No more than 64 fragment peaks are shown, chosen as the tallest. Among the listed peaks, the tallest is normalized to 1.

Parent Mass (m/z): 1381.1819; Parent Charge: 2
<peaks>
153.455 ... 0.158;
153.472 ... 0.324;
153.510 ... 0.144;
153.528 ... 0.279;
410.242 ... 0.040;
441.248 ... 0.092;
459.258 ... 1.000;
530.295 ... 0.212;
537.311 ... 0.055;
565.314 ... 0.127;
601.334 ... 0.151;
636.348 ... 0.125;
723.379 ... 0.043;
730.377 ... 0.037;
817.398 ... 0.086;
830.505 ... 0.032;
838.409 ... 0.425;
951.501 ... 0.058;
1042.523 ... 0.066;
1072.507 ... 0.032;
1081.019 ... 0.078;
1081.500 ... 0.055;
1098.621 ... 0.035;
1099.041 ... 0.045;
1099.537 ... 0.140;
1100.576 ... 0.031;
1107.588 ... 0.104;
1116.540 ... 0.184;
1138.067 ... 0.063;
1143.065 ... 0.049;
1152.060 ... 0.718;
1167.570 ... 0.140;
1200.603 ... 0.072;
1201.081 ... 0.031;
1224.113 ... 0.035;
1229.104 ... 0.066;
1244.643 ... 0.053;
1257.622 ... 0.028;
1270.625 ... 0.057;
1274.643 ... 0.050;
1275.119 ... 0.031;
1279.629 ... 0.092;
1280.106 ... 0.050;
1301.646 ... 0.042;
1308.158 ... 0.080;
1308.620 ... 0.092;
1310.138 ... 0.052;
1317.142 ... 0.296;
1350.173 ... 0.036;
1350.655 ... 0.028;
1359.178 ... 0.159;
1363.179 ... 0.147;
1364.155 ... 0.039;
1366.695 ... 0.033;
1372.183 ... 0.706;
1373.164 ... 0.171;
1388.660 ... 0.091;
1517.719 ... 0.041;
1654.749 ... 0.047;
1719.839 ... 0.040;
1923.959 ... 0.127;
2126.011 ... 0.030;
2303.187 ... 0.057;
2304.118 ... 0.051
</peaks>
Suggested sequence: AAATLHASDIRHESTTGPQSEAAPGTGK [very strong]
Chemical formula: C114H185N37O43 | Calculated monoisotopic mass: 2760.3427 Da | Precursor error: +2.4 ppm | Explained intensity: 69% | Bond coverage: 23 of 27 | From protein: Iron-sulfur cluster carrier protein (DVU_2109, Q72A88) | Position in protein: 319-346 | Taxon: Nitratidesulfovibrio vulgaris
Fragment matches:
<peaks>
153.455 ... 0.158 [?];
153.472 ... 0.324 [?];
153.510 ... 0.144 [?];
153.528 ... 0.279 [?];
410.242 ... 0.040 [b(5)-18];
441.248 ... 0.092 [y(5)-18];
459.258 ... 1.000 [y(5)];
530.295 ... 0.212 [y(6)];
537.311 ... 0.055 [?];
565.314 ... 0.127 [b(6)];
601.334 ... 0.151 [y(7)];
636.348 ... 0.125 [b(7)];
723.379 ... 0.043 [b(8)];
730.377 ... 0.037 [y(8)];
817.398 ... 0.086 [y(9)];
830.505 ... 0.032 [?];
838.409 ... 0.425 [b(9)];
951.501 ... 0.058 [b(10)];
1042.523 ... 0.066 [y(11)];
1072.507 ... 0.032 [b(21)-17^2];
1081.019 ... 0.078 [b(21)^2];
1081.500 ... 0.055 [?];
1098.621 ... 0.035 [?];
1099.041 ... 0.045 [y(22)^2];
1099.537 ... 0.140 [y(12)];
1100.576 ... 0.031 [?];
1107.588 ... 0.104 [b(11)];
1116.540 ... 0.184 [b(22)^2];
1138.067 ... 0.063 [?];
1143.065 ... 0.049 [b(23)-18^2];
1152.060 ... 0.718 [b(23)^2];
1167.570 ... 0.140 [y(23)^2];
1200.603 ... 0.072 [y(13)];
1201.081 ... 0.031 [?];
1224.113 ... 0.035 [y(24)^2];
1229.104 ... 0.066 [b(25)^2];
1244.643 ... 0.053 [b(12)];
1257.622 ... 0.028 [?];
1270.625 ... 0.057 [b(26)-18^2];
1274.643 ... 0.050 [y(25)^2];
1275.119 ... 0.031 [?];
1279.629 ... 0.092 [b(26)^2];
1280.106 ... 0.050 [?];
1301.646 ... 0.042 [y(14)];
1308.158 ... 0.080 [?];
1308.620 ... 0.092 [?];
1310.138 ... 0.052 [y(26)^2];
1317.142 ... 0.296 [?];
1350.173 ... 0.036 [?];
1350.655 ... 0.028 [?];
1359.178 ... 0.159 [?];
1363.179 ... 0.147 [?];
1364.155 ... 0.039 [?];
1366.695 ... 0.033 [?];
1372.183 ... 0.706 [precursor-18^2];
1373.164 ... 0.171 [?];
1388.660 ... 0.091 [y(15)];
1517.719 ... 0.041 [y(16)];
1654.749 ... 0.047 [y(17)];
1719.839 ... 0.040 [b(17)];
1923.959 ... 0.127 [y(19)];
2126.011 ... 0.030 [y(21)];
2303.187 ... 0.057 [?];
2304.118 ... 0.051 [?]
</peaks>

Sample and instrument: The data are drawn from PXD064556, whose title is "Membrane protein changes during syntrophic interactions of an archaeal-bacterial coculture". Species listed for the study: Nitratidesulfovibrio vulgaris str. Hildenborough and Methanococcus maripaludis S2. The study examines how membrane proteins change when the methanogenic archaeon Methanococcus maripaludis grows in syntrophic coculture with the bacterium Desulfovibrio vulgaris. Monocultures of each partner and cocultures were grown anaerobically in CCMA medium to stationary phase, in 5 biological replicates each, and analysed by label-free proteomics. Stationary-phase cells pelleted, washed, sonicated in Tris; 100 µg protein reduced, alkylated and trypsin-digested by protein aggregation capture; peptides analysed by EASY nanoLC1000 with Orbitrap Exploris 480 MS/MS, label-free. Conditions of this sample: material: whole cells; medium: CCMA medium, anaerobic, 37 °C; time: stationary phase. The protein sample was treated with trypsin for digestion. Fragmentation: HCD; instrument: Orbitrap Exploris 480.